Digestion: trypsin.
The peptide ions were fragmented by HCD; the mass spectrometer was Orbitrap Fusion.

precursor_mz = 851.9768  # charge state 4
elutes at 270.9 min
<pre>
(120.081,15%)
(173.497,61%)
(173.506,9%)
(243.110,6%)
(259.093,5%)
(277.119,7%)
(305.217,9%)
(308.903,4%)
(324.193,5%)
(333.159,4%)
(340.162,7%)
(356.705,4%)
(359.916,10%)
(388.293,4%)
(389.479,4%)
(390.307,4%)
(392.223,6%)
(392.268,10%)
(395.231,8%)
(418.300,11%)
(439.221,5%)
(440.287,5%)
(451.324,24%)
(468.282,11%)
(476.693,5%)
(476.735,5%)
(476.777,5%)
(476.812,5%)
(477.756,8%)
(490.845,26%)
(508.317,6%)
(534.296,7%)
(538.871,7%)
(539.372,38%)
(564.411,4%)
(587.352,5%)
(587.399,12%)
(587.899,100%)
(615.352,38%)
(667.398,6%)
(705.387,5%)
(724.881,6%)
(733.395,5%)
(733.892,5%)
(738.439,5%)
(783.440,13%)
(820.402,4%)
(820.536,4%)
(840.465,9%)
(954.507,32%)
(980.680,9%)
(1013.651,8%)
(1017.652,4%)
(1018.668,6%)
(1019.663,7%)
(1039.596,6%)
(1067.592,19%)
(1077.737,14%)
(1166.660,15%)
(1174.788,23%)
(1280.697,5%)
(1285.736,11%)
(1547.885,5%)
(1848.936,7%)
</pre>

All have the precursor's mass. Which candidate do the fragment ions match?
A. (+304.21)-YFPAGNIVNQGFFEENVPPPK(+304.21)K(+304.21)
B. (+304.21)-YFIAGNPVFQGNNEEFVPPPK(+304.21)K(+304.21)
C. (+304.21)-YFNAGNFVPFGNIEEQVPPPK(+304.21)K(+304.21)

It is A, (+304.21)-YFPAGNIVNQGFFEENVPPPK(+304.21)K(+304.21). Matched b and y ions stand at 17 for A, 13 for B and 11 for C.

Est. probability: 99%
Explained peaks: 587.90 = y5^2 | 615.35 = b2 | 539.37 = y4^2 | 954.51 = b6 | 490.85 = y3^2 | 451.32 = y1 | 1174.79 = y5 | 1067.59 = b7 | 120.08 = F immonium | 1166.66 = b8 | 1077.74 = y4 | 783.44 = b4 | 468.28 = b1 | 359.92 = y4^3 | 392.27 = y5^3 | 305.22 = intact tag | 980.68 = y3 | 840.47 = b5 | 340.16 = internal PAGN | 277.12 = internal FE | 1039.60 = a7 | 243.11 = internal NQ | 259.09 = internal EE | 440.29 = a1 | 587.35 = a2 | 1280.70 = b9 | 333.16 = internal QGF